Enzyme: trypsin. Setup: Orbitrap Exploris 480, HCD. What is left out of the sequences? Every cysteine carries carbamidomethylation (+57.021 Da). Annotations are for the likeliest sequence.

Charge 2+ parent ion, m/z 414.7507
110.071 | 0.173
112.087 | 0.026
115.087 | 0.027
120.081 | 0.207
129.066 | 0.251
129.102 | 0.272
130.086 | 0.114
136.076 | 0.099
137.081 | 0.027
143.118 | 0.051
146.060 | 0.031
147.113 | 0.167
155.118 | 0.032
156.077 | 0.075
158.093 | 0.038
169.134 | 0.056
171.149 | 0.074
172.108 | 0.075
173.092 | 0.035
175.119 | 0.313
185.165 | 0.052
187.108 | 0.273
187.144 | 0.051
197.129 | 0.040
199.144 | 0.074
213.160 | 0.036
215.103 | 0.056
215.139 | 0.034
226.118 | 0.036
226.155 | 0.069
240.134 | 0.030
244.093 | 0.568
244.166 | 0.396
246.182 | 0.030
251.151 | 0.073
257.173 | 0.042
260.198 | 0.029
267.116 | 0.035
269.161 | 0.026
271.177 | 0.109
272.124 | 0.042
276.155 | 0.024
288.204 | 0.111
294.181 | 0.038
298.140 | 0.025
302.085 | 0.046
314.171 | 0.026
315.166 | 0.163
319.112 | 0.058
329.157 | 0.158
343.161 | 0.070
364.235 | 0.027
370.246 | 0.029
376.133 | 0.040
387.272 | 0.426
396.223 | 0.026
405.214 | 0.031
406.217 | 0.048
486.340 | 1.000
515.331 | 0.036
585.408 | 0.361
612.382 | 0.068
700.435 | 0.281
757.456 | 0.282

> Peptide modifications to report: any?
No modifications to list.

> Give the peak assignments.
175.119: y1
288.204: y2
387.272: y3
486.340: y4
585.408: y5
700.435: y6
757.456: y7
129.066: b2
244.093: b3
343.161: b4
158.093: y1-NH3
271.177: y2-NH3
370.246: y3-NH3
315.166: a4
171.149: internal-VV-CO
185.165: internal-VI-CO
187.108: internal-DV-CO
199.144: internal-VV
213.160: internal-VI
215.103: internal-DV
272.124: internal-GDV
314.171: internal-DVV
112.087: Imm-R-NH3

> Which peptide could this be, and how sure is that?
AGDVVVIR, probability 0.99

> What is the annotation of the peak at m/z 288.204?
The ion at m/z 288.204 is y2, corresponding to the last 2 residues (IR), charge 1+.

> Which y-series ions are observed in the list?
y1, y2, y3, y4, y5, y6 and y7.

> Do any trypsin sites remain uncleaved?
Count: 0.

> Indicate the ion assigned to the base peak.
The annotation at m/z 486.340 is y4, which stands for the last 4 residues (VVIR), charge 1+.